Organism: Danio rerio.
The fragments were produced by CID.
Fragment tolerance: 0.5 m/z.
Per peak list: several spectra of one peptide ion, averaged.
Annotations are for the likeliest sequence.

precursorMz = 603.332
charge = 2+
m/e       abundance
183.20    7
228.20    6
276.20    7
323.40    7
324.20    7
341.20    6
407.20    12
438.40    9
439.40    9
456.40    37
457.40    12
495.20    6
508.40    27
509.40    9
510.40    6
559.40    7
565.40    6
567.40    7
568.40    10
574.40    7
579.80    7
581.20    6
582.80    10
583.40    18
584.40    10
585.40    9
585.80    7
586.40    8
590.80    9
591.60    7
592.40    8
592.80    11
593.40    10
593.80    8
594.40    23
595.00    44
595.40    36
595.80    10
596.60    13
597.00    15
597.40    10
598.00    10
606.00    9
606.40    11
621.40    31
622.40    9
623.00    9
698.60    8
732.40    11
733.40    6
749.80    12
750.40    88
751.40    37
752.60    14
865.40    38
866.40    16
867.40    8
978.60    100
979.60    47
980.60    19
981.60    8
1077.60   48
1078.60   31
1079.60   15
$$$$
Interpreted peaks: y(8) = 978.60; y(6) = 750.40; y(9) = 1077.60; y(8) iso1 = 979.60; y(7) = 865.40; y(6) iso1 = 751.40; b(4) = 456.40; y(9) iso1 = 1078.60; y(5) = 621.40; y(4) = 508.40; precursor-H2O 2+ = 594.40; y(7) iso1 = 866.40; b(4) iso1 = 457.40; y(3) = 407.20; y(6)-H2O = 732.40; b(5)-NH3 = 568.40; y(4) iso1 = 509.40; b(4)-H2O = 438.40; y(5) iso1 = 622.40; b(6) = 698.60; b(3)-H2O = 323.40; b(5)-H2O = 567.40; y(2) = 276.20; b(3) = 341.20; b(2) = 228.20
Suggested sequence: KVLDELTMTR
Est. probability: 0.99
Modifications: none
Calculated mass: 1204.6486 Da
Order not shown by the fragments: T9-R10